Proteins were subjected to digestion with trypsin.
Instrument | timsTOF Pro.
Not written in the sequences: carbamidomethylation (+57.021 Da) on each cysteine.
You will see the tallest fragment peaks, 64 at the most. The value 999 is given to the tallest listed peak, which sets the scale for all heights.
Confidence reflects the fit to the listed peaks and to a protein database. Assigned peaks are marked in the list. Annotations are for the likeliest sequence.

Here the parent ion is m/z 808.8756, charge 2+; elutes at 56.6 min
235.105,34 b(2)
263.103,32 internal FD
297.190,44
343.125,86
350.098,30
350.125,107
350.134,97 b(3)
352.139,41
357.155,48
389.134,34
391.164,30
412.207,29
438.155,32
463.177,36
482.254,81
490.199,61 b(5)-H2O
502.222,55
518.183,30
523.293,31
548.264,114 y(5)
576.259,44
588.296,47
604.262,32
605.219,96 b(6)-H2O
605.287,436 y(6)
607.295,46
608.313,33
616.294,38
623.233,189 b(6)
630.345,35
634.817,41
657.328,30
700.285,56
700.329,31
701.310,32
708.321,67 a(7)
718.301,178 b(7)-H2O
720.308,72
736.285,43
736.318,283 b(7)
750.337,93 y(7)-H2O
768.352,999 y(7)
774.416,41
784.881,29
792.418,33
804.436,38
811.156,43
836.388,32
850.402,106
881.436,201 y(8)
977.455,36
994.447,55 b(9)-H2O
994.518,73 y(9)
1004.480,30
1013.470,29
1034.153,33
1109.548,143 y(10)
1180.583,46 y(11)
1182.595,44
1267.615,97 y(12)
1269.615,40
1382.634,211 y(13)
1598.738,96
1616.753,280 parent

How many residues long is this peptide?
Number of residues: 15.

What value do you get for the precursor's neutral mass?
1615.737 Da, the result of (m/z minus 1.00728) times 2.

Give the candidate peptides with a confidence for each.
SFDSADLIYGGDTQK
Estimated confidence: 0.99